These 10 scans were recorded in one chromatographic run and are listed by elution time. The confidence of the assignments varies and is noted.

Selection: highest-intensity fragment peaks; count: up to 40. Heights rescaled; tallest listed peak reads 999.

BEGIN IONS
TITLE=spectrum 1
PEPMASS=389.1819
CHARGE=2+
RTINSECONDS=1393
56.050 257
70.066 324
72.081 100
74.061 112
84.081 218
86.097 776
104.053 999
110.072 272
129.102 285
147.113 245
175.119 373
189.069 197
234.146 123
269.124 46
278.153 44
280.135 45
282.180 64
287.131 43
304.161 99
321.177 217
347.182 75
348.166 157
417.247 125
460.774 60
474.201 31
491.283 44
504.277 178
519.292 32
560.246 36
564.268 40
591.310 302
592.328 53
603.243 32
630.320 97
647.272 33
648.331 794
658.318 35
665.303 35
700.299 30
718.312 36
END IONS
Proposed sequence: unassigned

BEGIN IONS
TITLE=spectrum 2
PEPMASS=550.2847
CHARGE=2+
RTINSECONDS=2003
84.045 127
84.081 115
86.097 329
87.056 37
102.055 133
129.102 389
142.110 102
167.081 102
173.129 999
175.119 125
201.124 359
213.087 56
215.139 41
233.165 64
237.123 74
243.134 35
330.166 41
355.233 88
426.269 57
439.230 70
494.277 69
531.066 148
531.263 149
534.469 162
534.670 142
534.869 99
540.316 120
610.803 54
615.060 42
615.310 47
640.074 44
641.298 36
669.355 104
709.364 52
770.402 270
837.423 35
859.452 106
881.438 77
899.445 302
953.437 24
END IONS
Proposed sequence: TVEAEPQPTK (prob. 30%)
Assignments: 770.402 [y7]; 899.445 [y8]; 201.124 [b2]; 330.166 [b3]; 129.102 [y1-H2O]; 881.438 [y8-H2O]; 173.129 [a2]; 84.045 [immonium E-H2O]; 84.081 [immonium K-NH3]; 102.055 [immonium E]

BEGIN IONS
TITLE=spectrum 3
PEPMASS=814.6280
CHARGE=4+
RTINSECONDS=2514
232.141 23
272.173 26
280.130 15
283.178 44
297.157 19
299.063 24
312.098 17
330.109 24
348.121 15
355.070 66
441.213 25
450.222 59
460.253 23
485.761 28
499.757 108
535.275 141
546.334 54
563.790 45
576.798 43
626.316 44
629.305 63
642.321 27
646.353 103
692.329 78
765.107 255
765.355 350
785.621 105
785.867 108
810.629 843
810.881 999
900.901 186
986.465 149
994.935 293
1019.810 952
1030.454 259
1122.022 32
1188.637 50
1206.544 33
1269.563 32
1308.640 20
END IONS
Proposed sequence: no reliable match

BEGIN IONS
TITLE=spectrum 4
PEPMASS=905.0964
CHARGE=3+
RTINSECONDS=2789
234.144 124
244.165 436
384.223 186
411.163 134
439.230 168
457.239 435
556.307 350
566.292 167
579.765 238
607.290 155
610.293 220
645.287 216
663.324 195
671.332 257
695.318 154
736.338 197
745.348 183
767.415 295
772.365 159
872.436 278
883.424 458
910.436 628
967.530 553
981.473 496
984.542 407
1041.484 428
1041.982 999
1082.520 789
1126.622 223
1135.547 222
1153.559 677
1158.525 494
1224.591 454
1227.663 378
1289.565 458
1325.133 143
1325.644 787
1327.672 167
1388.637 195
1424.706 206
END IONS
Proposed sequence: no reliable match

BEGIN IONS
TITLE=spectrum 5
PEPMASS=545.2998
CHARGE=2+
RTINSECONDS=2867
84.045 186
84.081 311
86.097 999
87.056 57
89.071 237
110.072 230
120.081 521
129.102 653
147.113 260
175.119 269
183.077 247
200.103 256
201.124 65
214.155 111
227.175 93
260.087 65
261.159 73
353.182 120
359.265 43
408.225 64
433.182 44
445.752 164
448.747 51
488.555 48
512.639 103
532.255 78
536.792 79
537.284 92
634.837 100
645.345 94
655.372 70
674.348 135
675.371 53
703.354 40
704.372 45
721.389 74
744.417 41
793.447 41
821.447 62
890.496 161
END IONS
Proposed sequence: AQPGDYVLVK (prob. 75%)
Assignments: 147.113 [y1]; 359.265 [y3]; 793.447 [y7]; 890.496 [y8]; 445.752 [y8^2]; 200.103 [b2]; 129.102 [y1-H2O]; 183.077 [b2-NH3]; 536.792 [precursor-NH3^2]; 84.045 [immonium Q-NH3]; 84.081 [immonium K-NH3]; 86.097 [immonium L/I]

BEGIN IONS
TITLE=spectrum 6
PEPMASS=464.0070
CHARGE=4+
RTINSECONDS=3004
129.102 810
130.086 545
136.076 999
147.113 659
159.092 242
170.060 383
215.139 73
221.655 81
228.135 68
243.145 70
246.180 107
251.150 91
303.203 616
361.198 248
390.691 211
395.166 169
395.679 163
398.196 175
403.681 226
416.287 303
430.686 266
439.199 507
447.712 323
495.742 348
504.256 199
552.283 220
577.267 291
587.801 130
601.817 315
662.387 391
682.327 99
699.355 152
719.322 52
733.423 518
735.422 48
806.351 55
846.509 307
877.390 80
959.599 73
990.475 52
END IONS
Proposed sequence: SLVSFKALIEESEMK(+14.02)K (prob. 55%)
Assignments: 147.113 [y1]; 447.712 [y7^2]; 504.256 [y8^2]; 662.387 [b6]; 733.423 [b7]; 846.509 [b8]; 959.599 [b9]; 129.102 [y1-H2O]; 130.086 [y1-NH3]; 877.390 [y7-NH3]; 439.199 [y7-NH3^2]; 990.475 [y8-NH3]; 495.742 [y8-NH3^2]; 552.283 [y9-NH3^2]; 587.801 [y10-NH3^2]

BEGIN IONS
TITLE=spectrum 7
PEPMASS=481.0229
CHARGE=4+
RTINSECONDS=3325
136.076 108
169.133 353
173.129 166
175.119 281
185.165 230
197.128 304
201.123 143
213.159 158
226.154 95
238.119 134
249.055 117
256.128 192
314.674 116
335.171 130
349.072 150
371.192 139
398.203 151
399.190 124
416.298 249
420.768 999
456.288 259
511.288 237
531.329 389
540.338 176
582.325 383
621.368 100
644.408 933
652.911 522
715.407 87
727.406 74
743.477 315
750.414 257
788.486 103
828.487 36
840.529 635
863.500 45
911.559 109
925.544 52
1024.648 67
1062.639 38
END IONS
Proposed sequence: unknown

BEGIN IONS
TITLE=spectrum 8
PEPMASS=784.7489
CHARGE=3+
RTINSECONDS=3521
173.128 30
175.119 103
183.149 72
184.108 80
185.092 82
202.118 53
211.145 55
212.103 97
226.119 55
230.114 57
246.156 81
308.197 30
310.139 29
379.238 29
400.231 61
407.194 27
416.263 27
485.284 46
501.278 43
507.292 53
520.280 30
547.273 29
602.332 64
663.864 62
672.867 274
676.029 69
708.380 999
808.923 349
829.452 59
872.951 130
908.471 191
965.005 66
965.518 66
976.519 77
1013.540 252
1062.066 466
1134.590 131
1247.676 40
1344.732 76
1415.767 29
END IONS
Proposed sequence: QTPPLAQPSASPYREALELQR (prob. 90%)
Mods: none | Calculated mass: 2351.2234 Da | Precursor mass error: +0.6 ppm | Intensity explained: 72% | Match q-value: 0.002
Assignments: 175.119 [y1]; 416.263 [y3]; 808.923 [y14^2]; 872.951 [y15^2]; 908.471 [y16^2]; 965.005 [y17^2]; 1013.540 [y18^2]; 676.029 [y18^3]; 1062.066 [y19^2]; 708.380 [y19^3]; 230.114 [b2]; 212.103 [b2-H2O]; 310.139 [b3-NH3]; 407.194 [b4-NH3]; 520.280 [b5-NH3]; 202.118 [a2]; 183.149 [PL-CO internal]; 185.092 [PS internal]; 211.145 [PL internal]; 226.119 [QP internal]; 308.197 [PPL internal]; 507.292 [PPLAQ internal]

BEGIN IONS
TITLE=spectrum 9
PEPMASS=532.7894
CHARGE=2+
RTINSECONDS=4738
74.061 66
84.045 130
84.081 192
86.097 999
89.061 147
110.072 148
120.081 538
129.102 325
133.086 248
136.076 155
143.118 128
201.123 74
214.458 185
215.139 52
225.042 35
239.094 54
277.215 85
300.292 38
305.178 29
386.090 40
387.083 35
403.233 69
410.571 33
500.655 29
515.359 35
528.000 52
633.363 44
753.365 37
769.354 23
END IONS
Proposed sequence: unknown

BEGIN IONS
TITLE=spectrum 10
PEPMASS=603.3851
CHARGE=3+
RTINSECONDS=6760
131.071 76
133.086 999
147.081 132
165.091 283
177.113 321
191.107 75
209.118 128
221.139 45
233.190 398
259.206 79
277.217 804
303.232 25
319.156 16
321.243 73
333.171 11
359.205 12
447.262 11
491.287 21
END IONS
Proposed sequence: unidentified

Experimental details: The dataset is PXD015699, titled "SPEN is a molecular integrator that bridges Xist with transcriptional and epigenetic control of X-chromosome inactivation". Sample origin: Mus musculus. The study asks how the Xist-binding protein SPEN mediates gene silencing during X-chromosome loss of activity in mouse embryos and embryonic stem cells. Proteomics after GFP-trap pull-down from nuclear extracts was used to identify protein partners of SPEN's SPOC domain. Conditions of this sample: material: nuclear extract; extract: GFP-trap immunoprecipitate. Digested with trypsin. Measured on Q Exactive HF-X (HCD).